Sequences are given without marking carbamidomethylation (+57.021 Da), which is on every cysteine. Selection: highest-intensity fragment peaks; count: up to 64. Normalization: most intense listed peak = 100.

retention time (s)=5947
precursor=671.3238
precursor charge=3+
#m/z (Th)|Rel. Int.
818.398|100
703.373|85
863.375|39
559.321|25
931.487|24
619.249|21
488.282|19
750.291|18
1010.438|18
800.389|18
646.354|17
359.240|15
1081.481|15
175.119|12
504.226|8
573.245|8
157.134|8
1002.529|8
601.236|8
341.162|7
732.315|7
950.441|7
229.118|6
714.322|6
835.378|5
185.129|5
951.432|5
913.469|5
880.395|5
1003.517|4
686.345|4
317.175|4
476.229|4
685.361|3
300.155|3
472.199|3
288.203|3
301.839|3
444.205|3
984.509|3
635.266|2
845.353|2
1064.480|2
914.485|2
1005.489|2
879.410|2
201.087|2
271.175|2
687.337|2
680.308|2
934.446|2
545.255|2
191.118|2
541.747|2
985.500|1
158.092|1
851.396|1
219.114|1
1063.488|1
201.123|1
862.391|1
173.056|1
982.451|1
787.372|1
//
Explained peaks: 818.398 (y8), 703.373 (y7), 863.375 (b7), 559.321 (y5), 931.487 (y9), 619.249 (internal PGWYD), 488.282 (y4), 750.291 (b6), 1010.438 (b8), 800.389 (y8-H2O), 646.354 (y6), 359.240 (y3), 1081.481 (b9), 175.119 (y1), 504.226 (internal PGWY), 157.134 (internal AI-CO), 1002.529 (y10), 341.162 (internal PGW), 229.118 (internal DI), 835.378 (a7), 185.129 (internal AI), 913.469 (y9-H2O), 686.345 (y7-NH3), 685.361 (y7-H2O), 300.155 (internal AID), 472.199 (b4), 288.203 (y2), 444.205 (a4), 984.509 (y10-H2O), 635.266 (b5), 201.087 (internal AE), 271.175 (y2-NH3), 191.118 (internal FA-CO), 985.500 (y10-NH3), 158.092 (y1-NH3), 219.114 (internal FA), 201.123 (internal DI-CO), 173.056 (internal DG), 982.451 (a8)
Best candidate: MPGWYDIFAIDGSAEALR
P(correct): 0.99
Elemental formula: C92H134N22O27S
Theoretical neutral mass: 2010.9509 Da
Mass error: -0.7 ppm
Explained intensity: 86%
Backbone bonds with an ion: 14 of 17
Protein match: Acyl-protein thioesterase 1 (SMACR_05471, A0A8S8ZH91)
Residues: 71-88
Residues whose order the peaks leave open: M1-W4

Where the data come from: Material from Sordaria macrospora was analysed. Protein digestion was performed with trypsin.